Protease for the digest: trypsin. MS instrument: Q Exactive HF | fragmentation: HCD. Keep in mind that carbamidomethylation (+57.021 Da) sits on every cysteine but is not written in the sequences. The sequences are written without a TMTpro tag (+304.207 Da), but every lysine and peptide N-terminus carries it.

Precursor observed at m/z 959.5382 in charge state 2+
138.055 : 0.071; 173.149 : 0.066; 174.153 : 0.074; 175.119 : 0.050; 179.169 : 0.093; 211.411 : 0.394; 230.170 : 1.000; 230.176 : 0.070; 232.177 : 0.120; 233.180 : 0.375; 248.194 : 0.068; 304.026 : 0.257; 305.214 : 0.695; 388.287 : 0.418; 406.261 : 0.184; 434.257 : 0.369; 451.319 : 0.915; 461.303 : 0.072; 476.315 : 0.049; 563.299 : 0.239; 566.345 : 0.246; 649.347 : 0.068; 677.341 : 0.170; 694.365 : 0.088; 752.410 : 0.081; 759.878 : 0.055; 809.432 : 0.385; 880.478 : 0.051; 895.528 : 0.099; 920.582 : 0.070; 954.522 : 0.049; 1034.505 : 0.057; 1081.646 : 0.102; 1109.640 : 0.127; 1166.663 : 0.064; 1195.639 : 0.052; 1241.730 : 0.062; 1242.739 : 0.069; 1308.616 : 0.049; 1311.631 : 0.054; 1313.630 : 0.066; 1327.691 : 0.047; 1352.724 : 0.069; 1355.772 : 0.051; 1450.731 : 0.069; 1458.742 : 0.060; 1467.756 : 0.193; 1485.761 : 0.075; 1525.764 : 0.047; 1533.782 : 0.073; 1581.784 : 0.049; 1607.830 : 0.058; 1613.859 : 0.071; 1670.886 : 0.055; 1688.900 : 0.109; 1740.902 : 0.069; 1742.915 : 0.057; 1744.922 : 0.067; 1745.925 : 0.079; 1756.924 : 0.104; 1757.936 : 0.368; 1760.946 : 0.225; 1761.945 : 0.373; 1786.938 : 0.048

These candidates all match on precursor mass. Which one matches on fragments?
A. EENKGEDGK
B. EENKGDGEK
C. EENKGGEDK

Best fit: C

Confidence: 99%
Ions assigned:
y1+: 451.319
tag ion: 305.214
y5+: 809.432
b1+: 434.257
y2+: 566.345
b2+: 563.299
b8+: 1467.756
a1+: 406.261
b3+: 677.341
b4+: 1109.640
a4+: 1081.646
y4+: 752.410
y6+ isotope: 1242.739
b8-NH3+: 1450.731
b7+: 1352.724
a3+: 649.347
b5+: 1166.663
y6+: 1241.730
y7+: 1355.772